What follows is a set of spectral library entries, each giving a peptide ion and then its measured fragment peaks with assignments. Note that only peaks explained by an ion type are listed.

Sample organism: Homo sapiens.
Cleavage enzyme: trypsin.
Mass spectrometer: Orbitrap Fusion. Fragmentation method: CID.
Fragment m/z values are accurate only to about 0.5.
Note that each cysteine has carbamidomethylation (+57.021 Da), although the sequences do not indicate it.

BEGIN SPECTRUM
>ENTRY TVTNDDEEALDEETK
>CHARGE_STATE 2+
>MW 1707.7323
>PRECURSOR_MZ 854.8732
mz,RA,label
173.1,0.32,a_2
201.1,0.39,b_2
621.3,0.61,y_5
734.4,0.24,y_6
755.1,1.00,y_13^2
805.5,0.94,y_7
845.7,0.71,precursor-H2O^2
934.5,0.39,y_8
1063.5,0.31,y_9
1178.6,0.32,y_10
1293.7,0.40,y_11
END SPECTRUM
Conf.: 0.99

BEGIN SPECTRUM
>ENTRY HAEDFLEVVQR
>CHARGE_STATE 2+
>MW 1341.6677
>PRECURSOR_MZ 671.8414
mz,RA,label
209.1,0.35,b_2
630.4,0.19,y_5
663.1,1.00,precursor-H2O^2
743.6,0.19,y_6
890.5,0.34,y_7
1005.5,0.26,y_8
1134.6,0.54,y_9
1205.6,0.30,y_10
END SPECTRUM
Conf.: 0.99

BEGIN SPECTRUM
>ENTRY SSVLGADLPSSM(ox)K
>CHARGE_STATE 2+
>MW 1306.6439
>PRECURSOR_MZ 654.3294
mz,RA,label
256.2,0.34,b_3-H2O
274.2,0.32,b_3
359.3,0.05,a_4
387.3,0.11,b_4
426.3,0.04,b_5-H2O
497.4,0.04,b_6-H2O
518.1,0.15,y_10^2
547.4,0.03,y_5-H2O
558.4,0.06,y_11-H2O^2
565.3,0.36,y_5
566.3,0.15,y_5+i
630.4,0.04,b_7
678.4,0.13,y_6
679.4,0.08,y_6+i
793.5,0.24,y_7
864.5,0.20,y_8
921.5,1.00,y_9
1034.5,0.36,y_10
END SPECTRUM
Conf.: 0.98

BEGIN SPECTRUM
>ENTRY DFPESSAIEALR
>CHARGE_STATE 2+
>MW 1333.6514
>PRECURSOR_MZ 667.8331
mz,RA,label
235.2,0.09,a_2
488.4,0.07,y_4
527.9,0.10,y_10-H2O^2
537.0,1.00,y_10^2
601.5,0.07,y_5
672.4,0.05,y_6
759.5,0.06,y_7
846.5,0.26,y_8
847.6,0.12,y_8+i
975.5,0.13,y_9
1072.6,0.23,y_10
1073.6,0.08,y_10+i
END SPECTRUM
Conf.: 0.99